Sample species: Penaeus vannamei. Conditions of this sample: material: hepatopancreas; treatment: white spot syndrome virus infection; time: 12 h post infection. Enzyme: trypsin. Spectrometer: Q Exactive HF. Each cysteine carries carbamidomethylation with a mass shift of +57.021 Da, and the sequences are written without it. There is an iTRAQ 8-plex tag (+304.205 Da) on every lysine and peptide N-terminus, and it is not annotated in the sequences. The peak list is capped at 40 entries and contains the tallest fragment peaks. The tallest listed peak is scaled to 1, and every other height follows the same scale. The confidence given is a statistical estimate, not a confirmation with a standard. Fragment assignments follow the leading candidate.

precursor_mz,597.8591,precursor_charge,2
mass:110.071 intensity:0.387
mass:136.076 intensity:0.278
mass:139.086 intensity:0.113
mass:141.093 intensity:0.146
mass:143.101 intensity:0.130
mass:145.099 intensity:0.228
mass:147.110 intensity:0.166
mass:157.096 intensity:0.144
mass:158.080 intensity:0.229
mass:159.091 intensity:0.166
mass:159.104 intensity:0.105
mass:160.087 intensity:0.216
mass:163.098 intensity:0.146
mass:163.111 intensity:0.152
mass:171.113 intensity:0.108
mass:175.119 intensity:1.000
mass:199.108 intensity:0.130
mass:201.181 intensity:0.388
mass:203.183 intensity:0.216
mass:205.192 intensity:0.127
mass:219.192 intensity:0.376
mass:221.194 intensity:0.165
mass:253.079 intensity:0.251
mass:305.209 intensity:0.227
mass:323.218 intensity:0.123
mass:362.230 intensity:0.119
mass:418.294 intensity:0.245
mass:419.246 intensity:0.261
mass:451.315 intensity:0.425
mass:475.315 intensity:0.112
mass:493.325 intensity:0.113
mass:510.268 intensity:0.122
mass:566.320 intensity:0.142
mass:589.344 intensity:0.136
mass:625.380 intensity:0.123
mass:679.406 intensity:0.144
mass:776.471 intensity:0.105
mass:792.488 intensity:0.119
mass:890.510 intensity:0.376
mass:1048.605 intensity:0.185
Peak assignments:
ion	m/z
y1	175.119
y6	776.471
b2	566.320
b3	679.406
b4	792.488
precursor-NH3(2+)	589.344
intact tag	305.209
Suggested sequence: NFLLIDR [0.98]
PTMs: only the fixed ones
Bond coverage: 5 of 6
Protein match: alpha-glucosidase (C7M84_010198, A0A3R7M490)
Protein positions: 335-341
Organism: Penaeus vannamei
Precursor neutral mass: 1193.704 Da